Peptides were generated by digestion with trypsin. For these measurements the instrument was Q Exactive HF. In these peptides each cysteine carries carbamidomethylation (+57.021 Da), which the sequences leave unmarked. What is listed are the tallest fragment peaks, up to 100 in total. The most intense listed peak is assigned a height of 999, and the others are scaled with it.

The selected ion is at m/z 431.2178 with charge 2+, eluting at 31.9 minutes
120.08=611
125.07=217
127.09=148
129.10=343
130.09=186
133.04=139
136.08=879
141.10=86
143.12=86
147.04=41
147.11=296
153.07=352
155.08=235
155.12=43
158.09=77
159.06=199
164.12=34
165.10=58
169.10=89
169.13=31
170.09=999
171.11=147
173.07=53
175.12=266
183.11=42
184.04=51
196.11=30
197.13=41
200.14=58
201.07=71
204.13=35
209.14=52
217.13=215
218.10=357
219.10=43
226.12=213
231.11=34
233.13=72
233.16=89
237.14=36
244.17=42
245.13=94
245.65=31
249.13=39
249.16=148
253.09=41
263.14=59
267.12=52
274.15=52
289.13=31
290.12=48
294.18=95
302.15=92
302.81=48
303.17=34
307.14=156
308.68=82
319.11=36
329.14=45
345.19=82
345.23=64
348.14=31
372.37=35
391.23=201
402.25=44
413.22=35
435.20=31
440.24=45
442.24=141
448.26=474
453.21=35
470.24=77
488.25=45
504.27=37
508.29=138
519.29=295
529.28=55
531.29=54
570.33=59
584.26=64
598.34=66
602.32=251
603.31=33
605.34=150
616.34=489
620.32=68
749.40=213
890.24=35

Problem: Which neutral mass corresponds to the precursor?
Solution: 860.421 Da = 2 × (m/z − 1.00728).

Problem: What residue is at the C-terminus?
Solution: K = lysine.

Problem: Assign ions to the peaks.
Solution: 120.08 immonium F, 129.10 y1-H2O, 130.09 y1-NH3, 147.11 y1, 218.10 a2, 226.12 PAG internal, 294.18 y2, 302.15 GPF internal, 308.68 y6++, 391.23 y3, 448.26 y4, 470.24 PAGPF internal, 519.29 y5, 616.34 y6

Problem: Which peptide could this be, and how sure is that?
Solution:
- NMPAGPFK, probability 0.99

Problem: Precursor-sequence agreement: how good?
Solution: Calculated m/z 431.2180 implies an error of -0.5 ppm.